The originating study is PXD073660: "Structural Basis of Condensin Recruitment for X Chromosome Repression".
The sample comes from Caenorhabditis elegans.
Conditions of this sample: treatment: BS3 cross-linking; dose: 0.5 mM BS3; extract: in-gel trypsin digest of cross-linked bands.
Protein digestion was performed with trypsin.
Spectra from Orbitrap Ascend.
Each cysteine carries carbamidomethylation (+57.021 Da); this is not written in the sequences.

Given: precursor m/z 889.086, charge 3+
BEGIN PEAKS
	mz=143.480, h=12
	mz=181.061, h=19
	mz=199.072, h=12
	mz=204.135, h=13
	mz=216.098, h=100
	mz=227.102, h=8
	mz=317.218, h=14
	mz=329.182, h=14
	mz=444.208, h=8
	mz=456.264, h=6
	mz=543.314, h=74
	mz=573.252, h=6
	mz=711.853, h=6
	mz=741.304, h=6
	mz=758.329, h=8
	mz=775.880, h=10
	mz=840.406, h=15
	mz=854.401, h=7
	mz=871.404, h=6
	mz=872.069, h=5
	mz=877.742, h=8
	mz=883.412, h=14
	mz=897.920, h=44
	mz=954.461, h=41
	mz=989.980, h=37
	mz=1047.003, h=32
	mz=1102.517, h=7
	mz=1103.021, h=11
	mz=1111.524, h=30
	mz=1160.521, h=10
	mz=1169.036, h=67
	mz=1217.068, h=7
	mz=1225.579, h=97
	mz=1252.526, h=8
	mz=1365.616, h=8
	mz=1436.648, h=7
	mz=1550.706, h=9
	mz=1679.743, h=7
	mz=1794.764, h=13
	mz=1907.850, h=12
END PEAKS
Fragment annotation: {"204.135": "y2 +GK", "317.218": "y3 +I", "543.314": "y5 +PE", "711.853": "y12²⁺", "775.880": "y13²⁺ +Q", "840.406": "y14²⁺ +E", "897.920": "y15²⁺ +D", "954.461": "y16²⁺ +I", "989.980": "y17²⁺ +A", "1047.003": "y18²⁺ +N", "1111.524": "y19²⁺ +E", "1169.036": "y20²⁺ +D", "1225.579": "y21²⁺ +L", "216.098": "b2 +SQ", "329.182": "b3 +L", "444.208": "b4 +D", "573.252": "b5 +E", "758.329": "b7 +NA", "1102.517": "y19-H2O²⁺", "1160.521": "y20-NH3²⁺", "1217.068": "y21-NH3²⁺", "199.072": "b2-NH3", "741.304": "b7-NH3", "883.412": "prec-NH3³⁺", "227.102": "internal-PE", "1103.021": "y19-H2O²⁺ iso1"}
Match: SQLDENAIDEQESYRNMVPEIGK
Match probability: 99%
Calculated monoisotopic mass: 2664.2337 Da
Explained intensity: 84%
Cleavages seen: 13 of 22
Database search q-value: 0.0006
Source protein: Condensin complex subunit dpy-26 (dpy-26, G5EGE9)
Residues: 554-576
Order not shown by the fragments: S1-Q2, E12-V18, P19-E20, G22-K23